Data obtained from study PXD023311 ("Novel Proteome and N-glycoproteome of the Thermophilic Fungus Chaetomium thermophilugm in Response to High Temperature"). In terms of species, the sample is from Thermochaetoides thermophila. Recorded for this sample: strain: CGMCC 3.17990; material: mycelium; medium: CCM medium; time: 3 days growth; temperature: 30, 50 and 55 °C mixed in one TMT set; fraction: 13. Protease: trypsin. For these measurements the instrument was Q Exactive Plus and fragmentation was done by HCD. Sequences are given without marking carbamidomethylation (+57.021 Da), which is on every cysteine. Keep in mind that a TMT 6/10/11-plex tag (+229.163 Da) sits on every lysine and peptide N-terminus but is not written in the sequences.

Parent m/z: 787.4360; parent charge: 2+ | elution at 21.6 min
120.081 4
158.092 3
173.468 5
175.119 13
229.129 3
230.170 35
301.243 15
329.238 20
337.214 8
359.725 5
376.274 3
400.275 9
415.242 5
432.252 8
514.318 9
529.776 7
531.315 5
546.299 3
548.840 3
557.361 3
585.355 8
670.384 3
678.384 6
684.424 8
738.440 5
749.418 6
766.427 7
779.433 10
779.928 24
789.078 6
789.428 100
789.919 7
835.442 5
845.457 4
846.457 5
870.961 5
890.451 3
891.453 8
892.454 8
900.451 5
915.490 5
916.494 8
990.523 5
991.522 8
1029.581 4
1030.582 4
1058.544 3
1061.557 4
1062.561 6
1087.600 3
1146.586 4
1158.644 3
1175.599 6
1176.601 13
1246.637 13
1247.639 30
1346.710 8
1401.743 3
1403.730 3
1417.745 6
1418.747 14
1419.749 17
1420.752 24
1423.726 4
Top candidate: VANAVCALGATAAR, 99%
Chemical formula: C63[13C]4H117N20[15N]O20S | Theoretical neutral mass: 1572.8609 Da | Precursor mass error: -2.2 ppm | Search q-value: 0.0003
Peak annotations:
120.081 4 none
158.092 3 y_1-NH3
173.468 5 none
175.119 13 y_1
229.129 3 y_2-NH3
230.170 35 intact tag
301.243 15 a_1
329.238 20 b_1
337.214 8 none
359.725 5 none
376.274 3 none
400.275 9 b_2
415.242 5 none
432.252 8 none
514.318 9 b_3
529.776 7 none
531.315 5 none
546.299 3 y_6
548.840 3 none
557.361 3 a_4
585.355 8 b_4
670.384 3 none
678.384 6 none
684.424 8 b_5
738.440 5 none
749.418 6 none
766.427 7 none
779.433 10 none
779.928 24 none
789.078 6 none
789.428 100 none
789.919 7 none
835.442 5 none
845.457 4 none
846.457 5 none
870.961 5 none
890.451 3 y_9
891.453 8 none
892.454 8 none
900.451 5 none
915.490 5 b_7
916.494 8 none
990.523 5 none
991.522 8 none
1029.581 4 none
1030.582 4 none
1058.544 3 none
1061.557 4 none
1062.561 6 none
1087.600 3 none
1146.586 4 none
1158.644 3 none
1175.599 6 none
1176.601 13 none
1246.637 13 none
1247.639 30 none
1346.710 8 none
1401.743 3 none
1403.730 3 none
1417.745 6 none
1418.747 14 none
1419.749 17 none
1420.752 24 none
1423.726 4 none